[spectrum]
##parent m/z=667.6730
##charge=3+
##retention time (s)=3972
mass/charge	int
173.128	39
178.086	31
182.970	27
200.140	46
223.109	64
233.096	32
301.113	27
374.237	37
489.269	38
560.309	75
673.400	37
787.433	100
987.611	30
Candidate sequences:
1. YSSGPNHSLASINLADNLK: 90%
Elemental formula: C86H137N25O30
Monoisotopic mass: 1999.9963 Da
Precursor error: +0.4 ppm
Matched intensity: 70%
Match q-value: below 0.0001
Source protein: tRNA uridine 5-carboxymethylaminomethyl modification enzyme MnmG (mnmG, Q04MU9)
Residues: 172-190
Organism: Streptococcus pneumoniae
Order not shown by the fragments: Y1-I12, N17-K19
Identified fragments: y7 = 787.433 | y5 = 560.309 | a2 = 223.109 | y4 = 489.269 | y3 = 374.237 | y6 = 673.400 | b2-H2O = 233.096 | ADN internal = 301.113

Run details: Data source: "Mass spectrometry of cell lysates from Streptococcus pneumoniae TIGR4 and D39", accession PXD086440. Organisms in this study: Streptococcus pneumoniae TIGR4 and Streptococcus pneumoniae D39. Enzyme: trypsin. Analysis was carried out on Q Exactive HF.